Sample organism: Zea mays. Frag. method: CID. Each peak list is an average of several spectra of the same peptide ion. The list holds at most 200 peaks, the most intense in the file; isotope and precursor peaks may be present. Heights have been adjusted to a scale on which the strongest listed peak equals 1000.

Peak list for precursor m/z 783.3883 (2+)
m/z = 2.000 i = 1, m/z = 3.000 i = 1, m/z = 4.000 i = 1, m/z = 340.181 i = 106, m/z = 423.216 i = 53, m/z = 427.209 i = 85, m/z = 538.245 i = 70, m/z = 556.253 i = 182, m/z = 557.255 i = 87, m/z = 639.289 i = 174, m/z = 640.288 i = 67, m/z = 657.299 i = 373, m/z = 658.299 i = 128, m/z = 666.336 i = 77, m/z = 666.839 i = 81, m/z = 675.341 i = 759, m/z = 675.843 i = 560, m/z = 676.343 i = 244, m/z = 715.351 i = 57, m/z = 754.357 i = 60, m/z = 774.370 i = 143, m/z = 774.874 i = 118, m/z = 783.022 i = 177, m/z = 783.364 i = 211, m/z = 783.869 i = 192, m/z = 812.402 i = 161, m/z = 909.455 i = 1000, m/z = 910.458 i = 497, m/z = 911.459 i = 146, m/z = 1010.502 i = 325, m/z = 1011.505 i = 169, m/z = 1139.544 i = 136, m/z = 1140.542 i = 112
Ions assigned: 715.351 is y6 | 812.402 is y7 | 909.455 is y8 | 1010.502 is y9 | 1139.544 is y10 | 675.341 is y12^2 | 427.209 is b4 | 556.253 is b5 | 657.299 is b6 | 754.357 is b7 | 666.336 is y12-H2O^2 | 538.245 is b5-H2O | 639.289 is b6-H2O | 774.370 is parent-H2O^2 | 340.181 is internal PIE | 423.216 is internal PPEV | 557.255 is b5 isotope | 640.288 is b6-H2O isotope | 658.299 is b6 isotope | 666.839 is y12-H2O^2 isotope | 675.843 is y12^2 isotope | 676.343 is y12^2 2nd isotope | 774.874 is parent-H2O^2 isotope | 910.458 is y8 isotope | 911.459 is y8 2nd isotope | 1011.505 is y9 isotope | 1140.542 is y10 isotope
Possible peptides:
1. DTPIETPPPEVQDK - 90%
Mods: none; Molecular formula: C68H108N16O26; Monoisotopic mass: 1564.7621 Da; Matched intensity: 91%